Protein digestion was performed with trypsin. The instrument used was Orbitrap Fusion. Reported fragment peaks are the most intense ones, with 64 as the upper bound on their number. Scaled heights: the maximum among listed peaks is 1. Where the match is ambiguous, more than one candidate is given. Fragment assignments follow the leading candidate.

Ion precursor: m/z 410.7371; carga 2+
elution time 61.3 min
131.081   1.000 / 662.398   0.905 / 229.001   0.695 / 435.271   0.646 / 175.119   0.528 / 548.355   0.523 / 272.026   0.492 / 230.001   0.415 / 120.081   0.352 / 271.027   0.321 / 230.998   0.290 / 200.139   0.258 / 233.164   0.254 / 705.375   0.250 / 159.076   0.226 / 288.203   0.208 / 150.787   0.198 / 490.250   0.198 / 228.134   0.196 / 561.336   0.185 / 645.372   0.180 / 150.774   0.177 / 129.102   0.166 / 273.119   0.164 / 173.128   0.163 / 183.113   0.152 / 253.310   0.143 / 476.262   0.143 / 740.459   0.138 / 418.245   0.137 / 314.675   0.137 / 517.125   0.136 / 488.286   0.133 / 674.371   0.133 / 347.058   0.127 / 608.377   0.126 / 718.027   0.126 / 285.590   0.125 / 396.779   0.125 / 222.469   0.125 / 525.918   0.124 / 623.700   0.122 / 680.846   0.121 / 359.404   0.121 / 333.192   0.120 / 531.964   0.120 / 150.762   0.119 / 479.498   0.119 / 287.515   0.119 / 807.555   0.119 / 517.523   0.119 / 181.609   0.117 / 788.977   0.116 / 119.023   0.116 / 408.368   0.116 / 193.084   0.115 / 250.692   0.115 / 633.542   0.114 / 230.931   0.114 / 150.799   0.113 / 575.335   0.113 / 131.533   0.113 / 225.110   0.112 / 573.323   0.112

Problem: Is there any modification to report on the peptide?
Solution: No.

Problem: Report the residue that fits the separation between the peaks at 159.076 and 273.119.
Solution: The gap comes to 114.043. The residue that fits is asparagine (N), residue mass 114.043.

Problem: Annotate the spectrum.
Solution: 175.119 is y1; 288.203 is y2; 435.271 is y3; 548.355 is y4; 662.398 is y5; 159.076 is b2; 273.119 is b3; 418.245 is y3-17; 645.372 is y5-17; 131.081 is a2; 488.286 is NIFI internal; 120.081 is imm F

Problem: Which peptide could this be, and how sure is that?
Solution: SANIFIR (very strong, 99%)

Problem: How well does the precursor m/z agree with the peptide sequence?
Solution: m/z (calc) = 410.7374; error = -0.8 ppm.

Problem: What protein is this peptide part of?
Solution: Protein kinase domain-containing protein (CHLRE_02g117050v5, A0A2K3E3D1), residues 573 to 579.